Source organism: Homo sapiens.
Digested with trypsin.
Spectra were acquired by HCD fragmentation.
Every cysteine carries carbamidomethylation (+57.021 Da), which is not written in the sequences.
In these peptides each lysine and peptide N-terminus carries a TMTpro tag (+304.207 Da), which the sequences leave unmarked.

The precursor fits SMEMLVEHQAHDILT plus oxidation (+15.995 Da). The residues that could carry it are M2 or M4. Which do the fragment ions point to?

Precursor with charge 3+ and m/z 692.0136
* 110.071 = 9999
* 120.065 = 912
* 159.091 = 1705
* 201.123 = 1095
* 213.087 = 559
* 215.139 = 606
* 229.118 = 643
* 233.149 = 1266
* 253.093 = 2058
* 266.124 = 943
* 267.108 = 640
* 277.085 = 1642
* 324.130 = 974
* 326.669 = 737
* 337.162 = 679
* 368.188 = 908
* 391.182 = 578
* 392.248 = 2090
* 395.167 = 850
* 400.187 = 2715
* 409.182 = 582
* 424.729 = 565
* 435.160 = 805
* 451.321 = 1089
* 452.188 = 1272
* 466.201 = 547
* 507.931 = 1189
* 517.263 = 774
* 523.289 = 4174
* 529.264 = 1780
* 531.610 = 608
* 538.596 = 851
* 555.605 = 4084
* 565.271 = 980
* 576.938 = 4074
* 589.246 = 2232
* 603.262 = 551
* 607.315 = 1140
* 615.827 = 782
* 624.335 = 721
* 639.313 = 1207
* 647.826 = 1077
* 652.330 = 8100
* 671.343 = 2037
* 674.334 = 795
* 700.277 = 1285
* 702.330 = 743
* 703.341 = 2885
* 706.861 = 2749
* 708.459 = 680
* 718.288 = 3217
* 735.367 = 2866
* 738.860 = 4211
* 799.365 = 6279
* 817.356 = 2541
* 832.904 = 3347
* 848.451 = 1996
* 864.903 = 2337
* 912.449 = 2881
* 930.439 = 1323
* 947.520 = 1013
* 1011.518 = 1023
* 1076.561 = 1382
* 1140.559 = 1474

Site: M4. Peptide: SMEM(+15.99)LVEHQAHDILT. b2 at 523.289 and b3 at 652.330: consistent with M4, not with M2.

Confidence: 99%
Peak identities:
imm H 110.071
y1 120.065
int. VE-CO 201.123
y2-H2O 215.139
int. VE 229.118
y2 233.149
int. HD 253.093
int. HQ 266.124
int. EH 267.108
int. EM(+15.99) 277.085
int. AHD 324.130
int. HQA 337.162
b1 392.248
int. EHQ 395.167
int. QAHD 452.188
int. EHQA 466.201
b2 523.289
a3 624.335
b8²⁺ 639.313
b3 652.330
b9²⁺ 703.341
b4-CH4SO 735.367
b10²⁺ 738.860
b4 799.365
b5-CH4SO 848.451
b12²⁺ 864.903
b5 912.449
b6-CH4SO 947.520
b6 1011.518
b7-CH4SO 1076.561
b7 1140.559